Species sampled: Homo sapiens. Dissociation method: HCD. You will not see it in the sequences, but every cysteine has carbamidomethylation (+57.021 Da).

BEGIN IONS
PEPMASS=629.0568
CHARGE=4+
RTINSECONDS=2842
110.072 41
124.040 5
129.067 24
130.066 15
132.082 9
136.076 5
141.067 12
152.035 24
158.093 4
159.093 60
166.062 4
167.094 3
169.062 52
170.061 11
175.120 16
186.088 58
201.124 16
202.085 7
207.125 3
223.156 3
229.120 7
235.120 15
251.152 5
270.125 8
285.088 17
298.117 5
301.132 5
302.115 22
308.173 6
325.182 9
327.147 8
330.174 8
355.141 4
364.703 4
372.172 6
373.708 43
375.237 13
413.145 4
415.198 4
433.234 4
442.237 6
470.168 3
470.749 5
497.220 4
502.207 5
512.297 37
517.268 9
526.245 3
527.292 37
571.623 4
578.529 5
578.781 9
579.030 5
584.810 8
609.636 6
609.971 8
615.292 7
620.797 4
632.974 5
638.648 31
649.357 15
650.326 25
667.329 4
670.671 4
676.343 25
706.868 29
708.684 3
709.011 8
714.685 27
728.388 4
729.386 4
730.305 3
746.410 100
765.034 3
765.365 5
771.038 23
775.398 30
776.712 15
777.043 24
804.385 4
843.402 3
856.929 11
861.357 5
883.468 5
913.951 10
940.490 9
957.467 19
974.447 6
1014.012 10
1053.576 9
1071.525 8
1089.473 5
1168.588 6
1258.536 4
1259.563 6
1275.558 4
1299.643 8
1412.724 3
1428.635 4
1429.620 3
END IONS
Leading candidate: GQWDLSNYHLMDLGHPHHSIR
P(correct): 0.99
Precursor mass error: +6.5 ppm
From protein: C-Jun-amino-terminal kinase-interacting protein 3 (MAPK8IP3, Q9UPT6)
Location: 1030-1050
Species: Homo sapiens
Peak labels: 175.120 -> y1; 375.237 -> y3; 512.297 -> y4; 649.357 -> y5; 325.182 -> y5(2+); 746.410 -> y6; 373.708 -> y6(2+); 883.468 -> y7; 442.237 -> y7(2+); 940.490 -> y8; 470.749 -> y8(2+); 1053.576 -> y9; 527.292 -> y9(2+); 584.810 -> y10(2+); 1299.643 -> y11; 650.326 -> y11(2+); 1412.724 -> y12; 706.868 -> y12(2+); 775.398 -> y13(2+); 517.268 -> y13(3+); 856.929 -> y14(2+); 571.623 -> y14(3+); 913.951 -> y15(2+); 609.636 -> y15(3+); 957.467 -> y16(2+); 638.648 -> y16(3+); 1014.012 -> y17(2+); 676.343 -> y17(3+); 1071.525 -> y18(2+); 714.685 -> y18(3+); 776.712 -> y19(3+); 186.088 -> b2; 372.172 -> b3; 729.386 -> y6-17; 364.703 -> y6-18(2+); 433.234 -> y7-18(2+); 169.062 -> b2-17; 355.141 -> b3-17; 470.168 -> b4-17; 158.093 -> a2; 201.124 -> internal-LS; 202.085 -> internal-SN; 207.125 -> internal-HP-28; 223.156 -> internal-HL-28; 229.120 -> internal-DL; 235.120 -> internal-HP; 251.152 -> internal-HL; 301.132 -> internal-YH; 302.115 -> internal-WD; 308.173 -> internal-LGH; 415.198 -> internal-WDL; 497.220 -> internal-HLMD; 502.207 -> internal-SNYH; 110.072 -> H immonium; 136.076 -> Y immonium; 159.093 -> W immonium; 609.971 -> y15(3+) iso1; 777.043 -> y19(3+) iso1